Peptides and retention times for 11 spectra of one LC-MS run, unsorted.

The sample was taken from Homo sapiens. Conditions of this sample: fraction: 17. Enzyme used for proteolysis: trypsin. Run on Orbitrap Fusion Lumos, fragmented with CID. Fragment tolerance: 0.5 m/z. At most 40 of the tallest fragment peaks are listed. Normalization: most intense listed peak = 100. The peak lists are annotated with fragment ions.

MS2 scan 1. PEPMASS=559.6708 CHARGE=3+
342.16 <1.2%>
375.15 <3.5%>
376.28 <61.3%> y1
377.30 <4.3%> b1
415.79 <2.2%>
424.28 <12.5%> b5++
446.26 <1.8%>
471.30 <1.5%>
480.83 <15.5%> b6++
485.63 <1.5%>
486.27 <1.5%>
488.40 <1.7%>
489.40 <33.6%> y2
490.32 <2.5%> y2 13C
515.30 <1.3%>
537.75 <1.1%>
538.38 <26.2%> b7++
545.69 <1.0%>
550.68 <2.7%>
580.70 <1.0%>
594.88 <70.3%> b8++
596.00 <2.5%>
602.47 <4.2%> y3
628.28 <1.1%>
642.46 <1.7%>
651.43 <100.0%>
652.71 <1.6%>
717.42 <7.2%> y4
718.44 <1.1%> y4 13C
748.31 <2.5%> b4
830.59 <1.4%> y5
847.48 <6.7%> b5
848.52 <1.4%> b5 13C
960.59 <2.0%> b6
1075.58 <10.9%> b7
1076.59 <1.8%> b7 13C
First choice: (+229.16)-FQDQVLDLLK(+229.16), 0.99
Retention time: 130.2 min

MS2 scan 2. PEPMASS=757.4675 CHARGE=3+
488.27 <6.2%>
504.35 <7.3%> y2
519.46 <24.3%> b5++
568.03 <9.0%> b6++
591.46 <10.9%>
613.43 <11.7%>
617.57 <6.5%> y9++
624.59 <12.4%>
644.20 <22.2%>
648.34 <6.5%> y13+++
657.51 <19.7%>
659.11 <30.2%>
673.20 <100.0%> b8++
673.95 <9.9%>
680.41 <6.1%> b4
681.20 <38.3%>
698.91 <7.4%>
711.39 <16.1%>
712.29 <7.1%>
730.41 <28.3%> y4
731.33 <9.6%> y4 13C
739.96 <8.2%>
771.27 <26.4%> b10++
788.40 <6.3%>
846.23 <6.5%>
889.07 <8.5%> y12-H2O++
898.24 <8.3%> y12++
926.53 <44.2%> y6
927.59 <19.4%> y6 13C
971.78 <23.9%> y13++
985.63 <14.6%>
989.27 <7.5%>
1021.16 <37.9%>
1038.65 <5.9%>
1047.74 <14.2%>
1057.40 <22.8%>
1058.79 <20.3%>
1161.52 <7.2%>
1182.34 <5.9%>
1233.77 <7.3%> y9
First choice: (+229.16)-VFGFK(+229.16)PPIPVPEQK(+229.16), 0.99
Retention time: 118.3 min

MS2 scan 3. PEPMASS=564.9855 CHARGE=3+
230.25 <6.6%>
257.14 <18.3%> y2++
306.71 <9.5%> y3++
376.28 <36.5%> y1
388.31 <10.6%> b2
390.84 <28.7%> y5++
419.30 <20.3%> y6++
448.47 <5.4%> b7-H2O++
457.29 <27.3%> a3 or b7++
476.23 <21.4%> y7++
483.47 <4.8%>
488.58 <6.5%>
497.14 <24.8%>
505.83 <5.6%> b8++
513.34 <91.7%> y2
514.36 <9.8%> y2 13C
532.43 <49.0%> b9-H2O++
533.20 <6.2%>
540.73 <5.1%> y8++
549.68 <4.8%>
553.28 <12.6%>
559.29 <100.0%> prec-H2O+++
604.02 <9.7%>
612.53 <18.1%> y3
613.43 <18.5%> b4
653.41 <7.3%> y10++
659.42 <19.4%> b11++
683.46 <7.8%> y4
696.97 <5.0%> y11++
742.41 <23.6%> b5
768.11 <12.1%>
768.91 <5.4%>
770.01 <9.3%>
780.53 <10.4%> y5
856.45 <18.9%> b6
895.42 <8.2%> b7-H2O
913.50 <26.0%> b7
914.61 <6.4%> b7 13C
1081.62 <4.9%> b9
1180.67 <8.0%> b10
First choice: (+229.16)-ASPQENGPAVHK(+229.16), 0.99
Retention time: 29.7 min

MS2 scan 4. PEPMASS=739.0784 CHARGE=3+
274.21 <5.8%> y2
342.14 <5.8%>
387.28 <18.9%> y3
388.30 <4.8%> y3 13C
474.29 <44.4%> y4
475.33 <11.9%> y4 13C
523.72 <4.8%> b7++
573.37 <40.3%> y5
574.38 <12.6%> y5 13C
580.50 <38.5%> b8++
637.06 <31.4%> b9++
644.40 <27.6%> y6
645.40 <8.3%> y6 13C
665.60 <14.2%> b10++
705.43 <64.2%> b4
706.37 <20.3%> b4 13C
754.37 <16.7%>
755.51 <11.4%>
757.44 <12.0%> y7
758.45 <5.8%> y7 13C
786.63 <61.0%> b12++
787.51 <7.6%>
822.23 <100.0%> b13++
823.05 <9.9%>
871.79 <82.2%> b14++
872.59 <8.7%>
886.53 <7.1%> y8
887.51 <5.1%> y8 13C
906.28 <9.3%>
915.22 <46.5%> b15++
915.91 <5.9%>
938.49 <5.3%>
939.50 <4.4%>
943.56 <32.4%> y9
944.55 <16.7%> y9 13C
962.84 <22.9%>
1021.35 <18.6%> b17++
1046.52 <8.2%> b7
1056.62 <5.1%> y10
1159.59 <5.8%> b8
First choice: (+229.16)-NM(+15.99)TIPEDILGEIAVSIVR, 0.99
Retention time: 160.4 min

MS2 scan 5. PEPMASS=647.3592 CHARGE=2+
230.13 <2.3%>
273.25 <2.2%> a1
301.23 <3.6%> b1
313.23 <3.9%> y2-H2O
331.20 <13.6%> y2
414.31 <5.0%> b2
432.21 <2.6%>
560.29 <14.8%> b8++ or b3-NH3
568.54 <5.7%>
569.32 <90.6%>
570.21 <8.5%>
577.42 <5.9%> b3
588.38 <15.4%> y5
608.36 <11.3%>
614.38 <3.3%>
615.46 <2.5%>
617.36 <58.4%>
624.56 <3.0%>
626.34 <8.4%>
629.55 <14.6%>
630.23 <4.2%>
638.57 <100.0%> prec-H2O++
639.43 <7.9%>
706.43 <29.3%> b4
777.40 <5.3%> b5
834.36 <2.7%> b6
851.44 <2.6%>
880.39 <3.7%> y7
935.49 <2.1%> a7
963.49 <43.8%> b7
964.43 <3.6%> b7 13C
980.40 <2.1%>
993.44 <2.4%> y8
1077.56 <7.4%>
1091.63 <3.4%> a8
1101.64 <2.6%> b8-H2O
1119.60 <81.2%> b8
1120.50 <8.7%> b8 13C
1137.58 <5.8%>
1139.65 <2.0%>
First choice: (+229.16)-ALYEAGERR, 0.99
Retention time: 27.1 min

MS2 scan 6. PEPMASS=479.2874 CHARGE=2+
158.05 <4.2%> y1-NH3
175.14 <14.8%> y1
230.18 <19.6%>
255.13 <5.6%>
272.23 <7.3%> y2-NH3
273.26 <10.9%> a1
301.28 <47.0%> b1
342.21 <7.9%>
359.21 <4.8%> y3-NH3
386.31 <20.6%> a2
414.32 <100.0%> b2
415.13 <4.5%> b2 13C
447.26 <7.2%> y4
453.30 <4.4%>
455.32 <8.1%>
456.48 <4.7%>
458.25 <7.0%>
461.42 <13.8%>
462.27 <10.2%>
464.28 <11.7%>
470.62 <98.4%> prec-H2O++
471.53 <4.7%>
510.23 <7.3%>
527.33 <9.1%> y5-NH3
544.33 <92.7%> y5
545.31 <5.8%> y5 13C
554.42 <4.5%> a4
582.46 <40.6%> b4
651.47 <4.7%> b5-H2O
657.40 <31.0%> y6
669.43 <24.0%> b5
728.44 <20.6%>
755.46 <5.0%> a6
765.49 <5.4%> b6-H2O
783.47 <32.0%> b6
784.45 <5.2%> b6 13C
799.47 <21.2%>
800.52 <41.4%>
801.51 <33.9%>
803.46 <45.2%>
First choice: (+229.16)-AIPASNR, 0.99
Retention time: 22.2 min

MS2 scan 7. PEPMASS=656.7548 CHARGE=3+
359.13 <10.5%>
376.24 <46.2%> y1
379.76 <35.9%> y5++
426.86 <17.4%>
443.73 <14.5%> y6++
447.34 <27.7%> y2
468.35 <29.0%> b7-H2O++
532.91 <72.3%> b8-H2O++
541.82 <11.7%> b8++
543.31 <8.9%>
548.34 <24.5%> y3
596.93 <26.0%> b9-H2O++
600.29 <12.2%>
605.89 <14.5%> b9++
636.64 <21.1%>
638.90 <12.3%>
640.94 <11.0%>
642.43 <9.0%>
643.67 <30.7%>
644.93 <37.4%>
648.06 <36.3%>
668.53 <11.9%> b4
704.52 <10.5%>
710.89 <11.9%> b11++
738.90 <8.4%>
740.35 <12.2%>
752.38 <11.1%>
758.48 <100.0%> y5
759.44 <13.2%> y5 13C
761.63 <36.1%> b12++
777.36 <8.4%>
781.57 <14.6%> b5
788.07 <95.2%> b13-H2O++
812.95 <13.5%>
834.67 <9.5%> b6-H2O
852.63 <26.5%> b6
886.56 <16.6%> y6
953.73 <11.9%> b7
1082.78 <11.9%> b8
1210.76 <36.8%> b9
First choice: (+229.16)-LLVILATEQPLTAK(+229.16), 0.99
Retention time: 143.9 min

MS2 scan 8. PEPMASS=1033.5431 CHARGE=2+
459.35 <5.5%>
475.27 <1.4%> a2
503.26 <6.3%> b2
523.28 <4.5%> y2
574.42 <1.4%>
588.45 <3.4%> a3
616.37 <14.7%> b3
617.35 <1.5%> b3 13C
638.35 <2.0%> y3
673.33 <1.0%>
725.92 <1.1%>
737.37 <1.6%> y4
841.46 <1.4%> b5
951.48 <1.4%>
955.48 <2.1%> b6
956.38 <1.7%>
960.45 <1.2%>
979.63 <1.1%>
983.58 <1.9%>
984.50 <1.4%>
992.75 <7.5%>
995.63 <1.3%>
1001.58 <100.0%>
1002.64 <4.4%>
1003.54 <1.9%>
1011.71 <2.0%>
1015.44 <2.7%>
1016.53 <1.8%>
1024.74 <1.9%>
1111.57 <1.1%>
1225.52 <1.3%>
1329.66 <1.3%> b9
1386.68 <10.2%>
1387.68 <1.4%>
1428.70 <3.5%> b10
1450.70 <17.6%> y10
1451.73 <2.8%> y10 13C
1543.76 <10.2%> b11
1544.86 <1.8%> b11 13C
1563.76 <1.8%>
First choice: (+229.16)-SWLPQNC(+57.02)TLVDM(+15.99)K(+229.16), 0.99
Retention time: 95.2 min

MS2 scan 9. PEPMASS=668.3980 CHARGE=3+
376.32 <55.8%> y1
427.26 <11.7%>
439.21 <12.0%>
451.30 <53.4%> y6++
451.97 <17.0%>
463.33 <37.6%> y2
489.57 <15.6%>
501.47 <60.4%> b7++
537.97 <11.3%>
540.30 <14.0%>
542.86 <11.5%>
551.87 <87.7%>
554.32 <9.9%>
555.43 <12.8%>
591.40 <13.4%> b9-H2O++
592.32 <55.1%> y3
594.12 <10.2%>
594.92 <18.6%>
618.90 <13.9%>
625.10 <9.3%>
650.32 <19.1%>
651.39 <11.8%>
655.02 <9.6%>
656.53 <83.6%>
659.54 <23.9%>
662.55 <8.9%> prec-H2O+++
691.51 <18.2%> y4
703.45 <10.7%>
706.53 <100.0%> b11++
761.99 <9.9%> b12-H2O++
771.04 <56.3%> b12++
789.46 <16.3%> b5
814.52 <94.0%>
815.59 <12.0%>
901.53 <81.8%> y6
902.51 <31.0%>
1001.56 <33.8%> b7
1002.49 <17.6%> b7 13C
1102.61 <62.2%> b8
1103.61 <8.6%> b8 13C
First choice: (+229.16)-FEPSVIVTPLVESK(+229.16), 0.99
Retention time: 126.0 min

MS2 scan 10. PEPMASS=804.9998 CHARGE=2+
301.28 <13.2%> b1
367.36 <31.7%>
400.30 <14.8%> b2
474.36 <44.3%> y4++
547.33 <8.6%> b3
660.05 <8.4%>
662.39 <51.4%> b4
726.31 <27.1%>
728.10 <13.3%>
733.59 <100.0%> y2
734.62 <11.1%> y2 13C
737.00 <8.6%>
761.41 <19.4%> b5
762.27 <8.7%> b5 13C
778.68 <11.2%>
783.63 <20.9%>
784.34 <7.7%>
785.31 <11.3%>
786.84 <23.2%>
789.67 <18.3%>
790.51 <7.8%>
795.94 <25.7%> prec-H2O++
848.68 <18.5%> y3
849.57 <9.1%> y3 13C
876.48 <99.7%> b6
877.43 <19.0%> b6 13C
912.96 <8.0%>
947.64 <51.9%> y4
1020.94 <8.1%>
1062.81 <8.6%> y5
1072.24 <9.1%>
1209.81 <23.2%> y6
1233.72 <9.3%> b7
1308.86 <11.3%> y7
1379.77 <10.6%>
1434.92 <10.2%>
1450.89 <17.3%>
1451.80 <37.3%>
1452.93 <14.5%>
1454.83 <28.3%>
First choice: (+229.16)-AVFDVDK(+229.16)K(+229.16), 0.99
Retention time: 66.7 min

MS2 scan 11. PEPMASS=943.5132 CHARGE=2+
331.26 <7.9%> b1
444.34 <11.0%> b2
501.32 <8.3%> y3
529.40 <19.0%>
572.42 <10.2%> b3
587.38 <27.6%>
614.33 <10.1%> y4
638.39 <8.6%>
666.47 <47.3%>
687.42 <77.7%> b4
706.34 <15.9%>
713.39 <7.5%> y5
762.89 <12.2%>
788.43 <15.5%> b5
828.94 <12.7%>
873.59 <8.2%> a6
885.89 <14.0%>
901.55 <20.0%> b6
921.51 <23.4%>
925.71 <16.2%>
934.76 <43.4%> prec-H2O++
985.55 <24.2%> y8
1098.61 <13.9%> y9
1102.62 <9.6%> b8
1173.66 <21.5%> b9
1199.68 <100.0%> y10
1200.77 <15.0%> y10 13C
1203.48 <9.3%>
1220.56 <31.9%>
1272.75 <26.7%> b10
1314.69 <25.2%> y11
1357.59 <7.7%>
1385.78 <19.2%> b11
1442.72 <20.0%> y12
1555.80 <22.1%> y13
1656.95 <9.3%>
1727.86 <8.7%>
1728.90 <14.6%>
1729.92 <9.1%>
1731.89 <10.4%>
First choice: (+229.16)-TLQDTLSNAVIYYR, 0.99
Retention time: 104.3 min